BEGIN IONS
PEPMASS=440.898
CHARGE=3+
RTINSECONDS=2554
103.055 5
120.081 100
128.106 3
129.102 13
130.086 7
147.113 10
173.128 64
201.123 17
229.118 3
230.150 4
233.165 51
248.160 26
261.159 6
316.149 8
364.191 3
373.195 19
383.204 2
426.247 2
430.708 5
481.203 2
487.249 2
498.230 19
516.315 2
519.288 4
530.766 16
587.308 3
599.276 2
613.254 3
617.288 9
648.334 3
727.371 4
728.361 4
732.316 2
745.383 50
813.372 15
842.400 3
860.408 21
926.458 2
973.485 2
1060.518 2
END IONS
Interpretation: FISIDPERDTK
Reliability: almost certain, 99%
Mods: none
Monoisotopic mass: 1319.6721 Da
Explained intensity: 91%
Cleavages seen: 9 of 10
Species: Homo sapiens
Order not shown by the fragments: R8-D9
Interpreted peaks:
- 120.081: Imm-F
- 129.102: y1-H2O
- 130.086: y1-NH3
- 147.113: y1
- 173.128: IS-CO internal
- 201.123: IS internal
- 229.118: ID internal
- 230.150: y2-H2O
- 233.165: a2
- 248.160: y2
- 261.159: b2
- 316.149: SID internal
- 364.191: y6-H2O^2
- 373.195: y6^2
- 383.204: PER internal
- 430.708: y7^2
- 487.249: y8^2
- 498.230: DPER internal
- 519.288: y4
- 530.766: y9^2
- 587.308: y10^2
- 599.276: PERDT internal
- 648.334: y5
- 727.371: y6-H2O
- 728.361: y6-NH3
- 745.383: y6
- 842.400: y7-H2O
- 860.408: y7
- 973.485: y8
- 1060.518: y9

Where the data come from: The sample analysed here came from Homo sapiens. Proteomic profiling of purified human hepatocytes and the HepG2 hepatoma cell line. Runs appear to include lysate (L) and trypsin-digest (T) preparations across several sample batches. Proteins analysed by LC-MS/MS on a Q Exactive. The experiment used HCD for fragmentation.